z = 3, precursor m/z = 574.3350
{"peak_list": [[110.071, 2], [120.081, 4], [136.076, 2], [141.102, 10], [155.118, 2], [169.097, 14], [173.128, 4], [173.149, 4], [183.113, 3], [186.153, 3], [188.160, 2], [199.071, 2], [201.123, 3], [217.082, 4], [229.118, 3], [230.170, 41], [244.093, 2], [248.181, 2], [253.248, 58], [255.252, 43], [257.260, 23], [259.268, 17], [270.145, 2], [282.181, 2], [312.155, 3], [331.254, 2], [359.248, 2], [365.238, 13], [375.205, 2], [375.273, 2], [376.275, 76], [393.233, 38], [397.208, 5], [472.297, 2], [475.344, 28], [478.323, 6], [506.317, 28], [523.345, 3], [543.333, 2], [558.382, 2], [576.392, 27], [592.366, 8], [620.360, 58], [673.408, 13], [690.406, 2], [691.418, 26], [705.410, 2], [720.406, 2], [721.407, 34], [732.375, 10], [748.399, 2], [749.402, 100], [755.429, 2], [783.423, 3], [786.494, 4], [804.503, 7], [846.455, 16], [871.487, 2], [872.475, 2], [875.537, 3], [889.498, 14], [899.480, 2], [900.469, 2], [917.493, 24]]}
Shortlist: {"[TMT6plex]-YLNEPALDTVK[TMT6plex]": 0.99}
Modifications: a TMT 6/10/11-plex tag on the N-terminus and a TMT 6/10/11-plex tag on K11
Monoisotopic mass: 1719.9813 Da
Backbone bonds with an ion: 10 of 10
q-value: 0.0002
Source protein: Guanosine nucleotide diphosphate dissociation inhibitor (KIW84_071644, A0A9D4VKR1)
Position in protein: 196-206
Organism: Pisum sativum
Assignments: imm. Y (136.08), internal PA-CO (141.10), internal PA (169.10), internal TV-CO (173.13), internal TV-H2O (183.11), internal DT-H2O (199.07), internal TV (201.12), internal DT (217.08), internal LD (229.12), intact tag (230.17), internal NE (244.09), internal PAL (282.18), y1-NH3 (359.25), a1 (365.24), y1 (376.28), b1 (393.23), internal PALD (397.21), y2 (475.34), a2 (478.32), b2 (506.32), y3-H2O (558.38), y3 (576.39), a3 (592.37), b3 (620.36), y4-H2O (673.41), y4 (691.42), a4 (721.41), b4-NH3 (732.38), b4 (749.40), y5-H2O (786.49), y5 (804.50), b5 (846.46), y6 (875.54), a6 (889.50), b6-H2O (899.48), b6-NH3 (900.47), b6 (917.49)

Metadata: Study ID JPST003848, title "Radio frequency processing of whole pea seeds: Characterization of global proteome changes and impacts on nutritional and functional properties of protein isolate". This sample is of Lathyrus oleraceus subsp. oleraceus origin. Recorded for this sample: material: seed protein isolate. Digest: trypsin. Note that the instrument was Q Exactive.